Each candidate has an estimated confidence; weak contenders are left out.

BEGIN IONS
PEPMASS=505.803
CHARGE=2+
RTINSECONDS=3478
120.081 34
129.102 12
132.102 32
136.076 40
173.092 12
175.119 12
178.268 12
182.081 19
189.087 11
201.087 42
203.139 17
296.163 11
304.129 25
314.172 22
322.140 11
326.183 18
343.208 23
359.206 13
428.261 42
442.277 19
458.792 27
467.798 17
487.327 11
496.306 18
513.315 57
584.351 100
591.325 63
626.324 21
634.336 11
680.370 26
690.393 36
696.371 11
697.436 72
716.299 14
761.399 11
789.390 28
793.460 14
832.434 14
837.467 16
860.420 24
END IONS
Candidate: EAILAAVPAR
P(correct): 0.99
Could also be: none found
Modifications: none
Molecular formula: C45H79N13O13
Calculated mass: 1009.5920 Da
Bond coverage: 7 of 9
Protein: Probable ATP-dependent RNA helicase DDX49 (DDX49, Q9Y6V7)
Neutral mass: 1009.591 Da
Fragment assignments: 175.119 [y1] | 343.208 [y3] | 442.277 [y4] | 513.315 [y5] | 584.351 [y6] | 697.436 [y7] | 201.087 [b2] | 314.172 [b3] | 326.183 [y3-NH3] | 296.163 [b3-H2O] | 173.092 [a2]

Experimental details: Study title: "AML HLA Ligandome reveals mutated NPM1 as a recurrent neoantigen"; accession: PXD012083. Sampled organism(s): Homo sapiens. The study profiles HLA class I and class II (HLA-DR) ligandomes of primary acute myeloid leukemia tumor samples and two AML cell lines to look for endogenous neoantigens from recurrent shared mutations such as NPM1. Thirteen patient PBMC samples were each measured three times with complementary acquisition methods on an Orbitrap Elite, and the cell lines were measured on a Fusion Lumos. Sample conditions: clinical group: acute myeloid leukemia; extract: HLA-bound peptides (immunoprecipitation). Peptides analyzed as is, no protease digest. Frag. method: HCD.